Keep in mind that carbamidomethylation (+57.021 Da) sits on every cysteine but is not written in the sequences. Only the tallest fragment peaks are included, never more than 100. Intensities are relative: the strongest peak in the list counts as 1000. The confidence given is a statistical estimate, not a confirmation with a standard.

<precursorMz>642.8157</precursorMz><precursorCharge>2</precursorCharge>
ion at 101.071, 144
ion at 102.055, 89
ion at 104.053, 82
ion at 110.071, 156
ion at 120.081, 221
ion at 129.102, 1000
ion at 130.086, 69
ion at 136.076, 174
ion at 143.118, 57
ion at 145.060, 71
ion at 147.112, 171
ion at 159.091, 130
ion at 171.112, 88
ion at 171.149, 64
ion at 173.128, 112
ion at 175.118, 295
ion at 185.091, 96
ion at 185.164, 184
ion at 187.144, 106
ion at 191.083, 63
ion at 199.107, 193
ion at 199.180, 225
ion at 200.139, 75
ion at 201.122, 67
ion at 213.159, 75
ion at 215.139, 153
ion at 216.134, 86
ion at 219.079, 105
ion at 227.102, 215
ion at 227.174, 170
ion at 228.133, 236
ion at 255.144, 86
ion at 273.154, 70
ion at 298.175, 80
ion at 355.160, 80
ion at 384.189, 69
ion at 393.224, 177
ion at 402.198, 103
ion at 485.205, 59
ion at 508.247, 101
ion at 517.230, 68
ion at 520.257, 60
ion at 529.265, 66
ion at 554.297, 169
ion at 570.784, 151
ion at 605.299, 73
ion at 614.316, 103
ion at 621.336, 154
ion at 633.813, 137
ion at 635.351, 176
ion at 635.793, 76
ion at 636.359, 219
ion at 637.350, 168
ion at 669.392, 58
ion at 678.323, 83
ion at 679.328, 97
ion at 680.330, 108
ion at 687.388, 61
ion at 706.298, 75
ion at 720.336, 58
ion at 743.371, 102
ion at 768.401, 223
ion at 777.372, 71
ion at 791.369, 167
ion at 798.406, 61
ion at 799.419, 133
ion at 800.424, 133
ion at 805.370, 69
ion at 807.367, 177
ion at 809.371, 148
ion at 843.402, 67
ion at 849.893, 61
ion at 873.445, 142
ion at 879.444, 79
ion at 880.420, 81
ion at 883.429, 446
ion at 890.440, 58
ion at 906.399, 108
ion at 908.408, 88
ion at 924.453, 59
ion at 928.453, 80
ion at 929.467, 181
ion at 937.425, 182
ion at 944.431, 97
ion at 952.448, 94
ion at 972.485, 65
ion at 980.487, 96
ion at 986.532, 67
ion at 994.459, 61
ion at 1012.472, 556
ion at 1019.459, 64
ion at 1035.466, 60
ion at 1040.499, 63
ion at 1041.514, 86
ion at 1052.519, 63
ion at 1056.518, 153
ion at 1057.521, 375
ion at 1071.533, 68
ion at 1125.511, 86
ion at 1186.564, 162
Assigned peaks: 175.118: y1+; 393.224: y3+; 508.247: y4+; 621.336: y5+; 768.401: y6+; 883.429: y7+; 1012.472: y8+; 570.784: y9++; 145.060: b2+; 273.154: b3+; 402.198: b4+; 517.230: b5+; 777.372: b7+; 994.459: y8-H2O+; 605.299: y10-H2O++; 255.144: b3-H2O+; 384.189: b4-H2O+; 633.813: p-H2O++; 102.055: immonium E; 120.081: immonium F
Potential peptides:
1) GSKEDFLDAFR [99%]
Modifications: none; Mass error: +1.7 ppm; Matched intensity: 25%; Backbone bonds with an ion: 8 of 10

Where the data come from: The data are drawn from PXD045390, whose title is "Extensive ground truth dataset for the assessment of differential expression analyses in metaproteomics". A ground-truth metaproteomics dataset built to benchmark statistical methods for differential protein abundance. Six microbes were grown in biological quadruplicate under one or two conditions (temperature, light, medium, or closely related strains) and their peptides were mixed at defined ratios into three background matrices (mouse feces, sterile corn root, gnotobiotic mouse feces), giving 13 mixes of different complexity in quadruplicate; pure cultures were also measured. Protein digestion was performed with trypsin. The instrument was Orbitrap Exploris 480, and the fragmentation method was HCD.